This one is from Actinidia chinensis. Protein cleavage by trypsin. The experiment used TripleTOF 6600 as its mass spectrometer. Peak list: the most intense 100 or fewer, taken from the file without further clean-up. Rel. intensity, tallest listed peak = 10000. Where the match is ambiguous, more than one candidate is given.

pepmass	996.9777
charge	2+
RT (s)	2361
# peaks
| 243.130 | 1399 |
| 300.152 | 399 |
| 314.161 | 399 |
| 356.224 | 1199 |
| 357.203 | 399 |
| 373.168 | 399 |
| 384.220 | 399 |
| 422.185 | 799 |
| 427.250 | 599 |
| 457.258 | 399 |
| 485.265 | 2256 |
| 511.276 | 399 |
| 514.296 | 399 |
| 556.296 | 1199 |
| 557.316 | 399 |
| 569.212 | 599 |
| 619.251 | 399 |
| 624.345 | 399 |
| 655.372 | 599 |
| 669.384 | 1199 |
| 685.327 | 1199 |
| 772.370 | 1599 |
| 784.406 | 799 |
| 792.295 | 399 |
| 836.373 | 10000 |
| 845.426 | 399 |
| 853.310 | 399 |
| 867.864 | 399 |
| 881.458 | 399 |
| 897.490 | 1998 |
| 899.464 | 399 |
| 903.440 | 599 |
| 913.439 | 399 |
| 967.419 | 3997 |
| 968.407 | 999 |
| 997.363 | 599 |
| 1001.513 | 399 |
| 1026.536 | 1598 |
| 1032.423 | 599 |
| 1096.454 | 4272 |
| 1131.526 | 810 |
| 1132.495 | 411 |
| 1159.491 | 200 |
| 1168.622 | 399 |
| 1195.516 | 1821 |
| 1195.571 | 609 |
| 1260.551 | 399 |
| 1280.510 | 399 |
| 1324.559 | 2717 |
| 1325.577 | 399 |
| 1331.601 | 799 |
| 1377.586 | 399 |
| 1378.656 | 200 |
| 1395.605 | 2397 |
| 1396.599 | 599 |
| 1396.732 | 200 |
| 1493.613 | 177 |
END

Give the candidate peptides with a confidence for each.
1. LEIELAEVEMPGLM(ox)SC(cam)R [0.99]

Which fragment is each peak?
243.130	b2
356.224	b3
422.185	y3
485.265	b4
569.212	y4
669.384	b6
772.370	y7-CH4SO
836.373	y7
897.490	b8
967.419	y8
1026.536	b9
1096.454	y9
1131.526	y10-CH4SO
1195.516	y10
1324.559	y11
1331.601	y12-CH4SO
1377.586	y12-H2O
1395.605	y12
1396.599	y12 iso1

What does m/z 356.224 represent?
The ion b3 accounts for m/z 356.224: the first 3 residues (LEI), charge 1+.

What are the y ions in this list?
y3, y4, y7, y8, y9, y10, y11 and y12.